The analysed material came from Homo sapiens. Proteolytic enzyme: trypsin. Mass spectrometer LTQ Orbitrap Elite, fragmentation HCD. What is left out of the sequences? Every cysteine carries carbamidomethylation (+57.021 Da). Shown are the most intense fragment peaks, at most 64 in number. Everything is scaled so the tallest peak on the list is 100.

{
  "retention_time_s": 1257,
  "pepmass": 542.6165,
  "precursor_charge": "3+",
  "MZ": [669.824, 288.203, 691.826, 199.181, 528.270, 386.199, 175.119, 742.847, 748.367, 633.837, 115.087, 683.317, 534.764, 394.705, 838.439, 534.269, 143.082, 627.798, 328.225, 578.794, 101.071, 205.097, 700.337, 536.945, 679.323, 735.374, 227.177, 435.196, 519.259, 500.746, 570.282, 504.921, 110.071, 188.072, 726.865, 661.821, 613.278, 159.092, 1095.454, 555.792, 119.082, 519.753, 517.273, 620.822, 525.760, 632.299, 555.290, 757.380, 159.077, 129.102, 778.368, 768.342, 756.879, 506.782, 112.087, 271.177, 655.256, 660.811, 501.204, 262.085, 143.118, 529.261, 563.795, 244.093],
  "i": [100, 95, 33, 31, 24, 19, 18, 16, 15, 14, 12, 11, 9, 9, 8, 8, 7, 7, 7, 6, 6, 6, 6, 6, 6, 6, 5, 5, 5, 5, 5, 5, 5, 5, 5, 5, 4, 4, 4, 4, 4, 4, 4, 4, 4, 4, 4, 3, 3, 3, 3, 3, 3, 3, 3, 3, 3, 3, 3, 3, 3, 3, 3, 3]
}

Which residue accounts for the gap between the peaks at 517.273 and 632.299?
The peaks are 115.026 apart, matching aspartate (D) with residue mass 115.027.

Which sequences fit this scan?
LIQDRPDRDNDLR (prob. 99%)

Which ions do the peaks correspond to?
101.07 imm. Q
112.09 imm. R-NH3
175.12 y1
199.18 a2
227.18 b2
244.09 int. QD
271.18 y2-NH3
288.20 y2
386.20 y3-NH3
394.71 y6++
500.75 y8++
501.20 int. DRDN
504.92 y12+++
517.27 y4
536.95 prec-NH3+++
555.29 b9++
555.79 b9++ isotope
570.28 y9-NH3++
578.79 y9++
627.80 y10-NH3++
632.30 y5
669.82 b11++
691.83 y11-NH3++
700.34 y11++
748.37 y12-NH3++
756.88 y12++
757.38 y12++ isotope
838.44 b7